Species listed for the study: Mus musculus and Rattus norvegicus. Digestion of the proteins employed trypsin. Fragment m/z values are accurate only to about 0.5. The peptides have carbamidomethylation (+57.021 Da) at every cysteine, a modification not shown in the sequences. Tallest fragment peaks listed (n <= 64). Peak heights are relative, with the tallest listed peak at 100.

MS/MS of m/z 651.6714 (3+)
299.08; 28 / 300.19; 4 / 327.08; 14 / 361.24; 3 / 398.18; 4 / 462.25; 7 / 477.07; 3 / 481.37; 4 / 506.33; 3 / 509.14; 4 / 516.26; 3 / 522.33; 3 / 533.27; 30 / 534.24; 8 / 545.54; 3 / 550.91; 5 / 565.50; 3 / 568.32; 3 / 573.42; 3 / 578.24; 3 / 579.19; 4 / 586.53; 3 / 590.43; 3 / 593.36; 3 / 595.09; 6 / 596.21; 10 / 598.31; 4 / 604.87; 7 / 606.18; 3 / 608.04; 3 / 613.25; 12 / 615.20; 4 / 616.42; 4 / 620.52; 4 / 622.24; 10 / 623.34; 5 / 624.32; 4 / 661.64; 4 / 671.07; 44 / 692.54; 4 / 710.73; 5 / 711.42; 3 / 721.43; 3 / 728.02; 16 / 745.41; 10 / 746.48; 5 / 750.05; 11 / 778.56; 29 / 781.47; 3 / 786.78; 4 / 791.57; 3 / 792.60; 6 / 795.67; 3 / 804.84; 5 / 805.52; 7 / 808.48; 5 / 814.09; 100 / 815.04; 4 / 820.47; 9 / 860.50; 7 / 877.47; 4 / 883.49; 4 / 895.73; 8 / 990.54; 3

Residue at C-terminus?
That is arginine (R).

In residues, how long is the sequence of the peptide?
The peptide is 16 residues long.

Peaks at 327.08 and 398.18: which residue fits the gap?
The step is 71.10; alanine (A) has residue mass 71.04 and matches it.

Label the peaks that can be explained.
[(361.24, "y(2) +WR"), (462.25, "y(3) +T"), (533.27, "y(4) +A"), (745.41, "y(6) +LV"), (860.50, "y(7) +D"), (622.24, "y(10)++ +NRL"), (671.07, "y(11)++ +P"), (728.02, "y(12)++ +N"), (778.56, "y(13)++ +T"), (814.09, "y(14)++ +A"), (327.08, "b(2) +YY"), (398.18, "b(3) +A"), (613.25, "b(5) +TN"), (516.26, "y(4)-NH3"), (596.21, "b(5)-NH3"), (299.08, "a(2)"), (534.24, "y(4) 13C")]

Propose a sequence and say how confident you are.
YYATNPNRLDLVATWR, 99%

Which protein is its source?
Potassium voltage-gated channel subfamily KQT member 3 (Kcnq3, Q8K3F6, Mus musculus), residues 386 to 401; the same sequence is also encoded elsewhere (other genes: 1).

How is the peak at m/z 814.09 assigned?
You are looking at y(14)++ at m/z 814.09, which corresponds to the last 14 residues (ATNPNRLDLVATWR), charge 2+.

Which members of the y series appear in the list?
y2, y3, y4, y6, y7, y10, y11, y12, y13 and y14.